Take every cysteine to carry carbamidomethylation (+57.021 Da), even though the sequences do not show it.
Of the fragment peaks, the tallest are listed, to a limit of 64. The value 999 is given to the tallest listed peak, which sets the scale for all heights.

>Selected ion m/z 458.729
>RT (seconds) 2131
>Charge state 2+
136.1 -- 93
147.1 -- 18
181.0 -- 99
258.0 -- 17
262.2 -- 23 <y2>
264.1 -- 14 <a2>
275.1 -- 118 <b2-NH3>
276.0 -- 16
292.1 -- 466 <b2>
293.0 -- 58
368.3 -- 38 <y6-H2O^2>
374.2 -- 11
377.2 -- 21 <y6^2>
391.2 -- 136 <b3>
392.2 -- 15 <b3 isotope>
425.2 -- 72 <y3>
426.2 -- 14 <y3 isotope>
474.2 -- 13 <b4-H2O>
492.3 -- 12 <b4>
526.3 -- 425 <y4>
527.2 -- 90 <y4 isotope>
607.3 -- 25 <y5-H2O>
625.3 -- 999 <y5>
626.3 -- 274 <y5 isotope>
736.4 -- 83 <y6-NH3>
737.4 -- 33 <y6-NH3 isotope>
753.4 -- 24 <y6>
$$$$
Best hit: YQVTYSR
Confidence in the match: 0.99
Also possible: none found
Chemical formula: C41H61N11O13
Theoretical neutral mass: 915.4450 Da
Share of listed intensity explained: 90%
Backbone bonds with an ion: 5 of 6
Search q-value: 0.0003

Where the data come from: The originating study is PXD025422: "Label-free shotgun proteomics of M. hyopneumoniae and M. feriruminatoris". The study's record names Mesomycoplasma hyopneumoniae 232 and Mycoplasma feriruminatoris. Whole-proteome label-free shotgun comparison of a slow-growing mycoplasma (M. hyopneumoniae) and a fast-growing one (M. feriruminatoris) to study proteome features linked to growth rate. Cells of each species were grown in their own medium, lysed with urea or SDS buffer, with two biological replicates per condition and species. Sample conditions: strain: 232; material: cells; medium: Hayflick medium without glucose with 0.5% sodium pyruvate; time: 48 h growth. Cleaved with trypsin. Mass spectrometer: LTQ Orbitrap Velos. Fragmentation method: CID. Fragments were measured at unit resolution, so match them within 0.5 m/z.